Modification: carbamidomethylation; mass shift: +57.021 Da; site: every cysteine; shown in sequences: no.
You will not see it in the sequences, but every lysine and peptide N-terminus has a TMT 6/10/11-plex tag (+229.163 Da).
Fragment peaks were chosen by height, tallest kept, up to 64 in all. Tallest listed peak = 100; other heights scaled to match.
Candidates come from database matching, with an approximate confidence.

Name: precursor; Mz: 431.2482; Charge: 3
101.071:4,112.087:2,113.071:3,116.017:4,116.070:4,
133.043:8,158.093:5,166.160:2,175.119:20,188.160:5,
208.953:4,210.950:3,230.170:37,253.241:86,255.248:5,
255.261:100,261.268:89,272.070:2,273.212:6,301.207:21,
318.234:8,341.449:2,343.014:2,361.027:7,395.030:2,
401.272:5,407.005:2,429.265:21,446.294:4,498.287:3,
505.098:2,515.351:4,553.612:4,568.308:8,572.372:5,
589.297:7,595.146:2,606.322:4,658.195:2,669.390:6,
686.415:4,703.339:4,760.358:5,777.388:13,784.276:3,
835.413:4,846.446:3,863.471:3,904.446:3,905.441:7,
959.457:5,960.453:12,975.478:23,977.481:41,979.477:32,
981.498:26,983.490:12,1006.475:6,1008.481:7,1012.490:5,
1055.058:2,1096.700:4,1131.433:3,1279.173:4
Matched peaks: 175.119 is y(1)+ +R | 863.471 is y(5)+ | 301.207 is b(1)+ +A | 429.265 is b(2)+ +Q | 589.297 is b(3)+ +C | 703.339 is b(4)+ +N | 760.358 is b(5)+ +G | 158.093 is y(1)-NH3+ | 515.351 is y(2)-NH3+ | 572.372 is y(3)-NH3+ | 686.415 is y(4)-NH3+ | 846.446 is y(5)-NH3+ | 273.212 is a(1)+ | 401.272 is a(2)+ | 101.071 is Q immonium | 112.087 is R-NH3 immonium | 133.043 is C(cam) immonium | 230.170 is tag ion
Proposed sequence: AQCNGKR 0.99
Modifications: only the fixed ones | Formula: C47[13C]8H96N16[15N]2O15S | Precursor error: -0.4 ppm | Observed mass: 1290.723 Da | Stretches of unproven order: none

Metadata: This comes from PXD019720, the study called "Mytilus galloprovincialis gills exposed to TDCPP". The origin of the sample is Mytilus galloprovincialis. Digestion was done with trypsin. Data acquired on LTQ Orbitrap Elite.